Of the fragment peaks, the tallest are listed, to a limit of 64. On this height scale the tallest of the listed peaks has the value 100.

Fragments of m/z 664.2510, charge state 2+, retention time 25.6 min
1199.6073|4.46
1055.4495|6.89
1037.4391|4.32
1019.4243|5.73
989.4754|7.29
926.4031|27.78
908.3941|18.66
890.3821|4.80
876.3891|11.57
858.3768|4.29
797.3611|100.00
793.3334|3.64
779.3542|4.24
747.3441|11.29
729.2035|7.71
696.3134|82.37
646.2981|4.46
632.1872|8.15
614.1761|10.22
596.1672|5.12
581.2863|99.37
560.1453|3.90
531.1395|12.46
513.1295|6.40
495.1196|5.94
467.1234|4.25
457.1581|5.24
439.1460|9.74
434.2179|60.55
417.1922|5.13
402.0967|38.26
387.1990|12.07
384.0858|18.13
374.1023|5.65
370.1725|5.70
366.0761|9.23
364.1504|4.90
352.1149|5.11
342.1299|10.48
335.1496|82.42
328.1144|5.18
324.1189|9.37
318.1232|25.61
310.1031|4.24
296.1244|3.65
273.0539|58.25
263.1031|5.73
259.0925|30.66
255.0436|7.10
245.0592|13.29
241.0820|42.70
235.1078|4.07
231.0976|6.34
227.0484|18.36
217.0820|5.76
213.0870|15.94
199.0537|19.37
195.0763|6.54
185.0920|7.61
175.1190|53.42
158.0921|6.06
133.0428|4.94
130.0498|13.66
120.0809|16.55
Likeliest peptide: C(pyrocam)EEETDFVC(cam)R
Chance of being right: 75%
Not ruled out: none close
Neutral mass: 1326.487 Da
Labelled peaks: y1 at 175.1190; y2 at 335.1496; y3 at 434.2179; y4 at 581.2863; y5 at 696.3134; y6 at 797.3611; y7 at 926.4031; y8 at 1055.4495; b2 at 273.0539; b3 at 402.0967; b4 at 531.1395; b5 at 632.1872; y1-NH3 at 158.0921; y2-NH3 at 318.1232; y3-NH3 at 417.1922; y6-H2O at 779.3542; y7-H2O at 908.3941; y8-H2O at 1037.4391; b2-H2O at 255.0436; b3-H2O at 384.0858; b4-H2O at 513.1295; b5-H2O at 614.1761; b6-H2O at 729.2035; a2 at 245.0592; a3 at 374.1023; internal ET-H2O at 213.0870; internal TD at 217.0820; internal ET at 231.0976; internal DF-CO at 235.1078; internal EE-H2O at 241.0820; internal EE at 259.0925; internal DF at 263.1031; internal TDF at 364.1504; Imm-F at 120.0809; Imm-C(cam) at 133.0428

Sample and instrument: Peptides were produced with trypsin as the protease. Spectrometer: Q Exactive.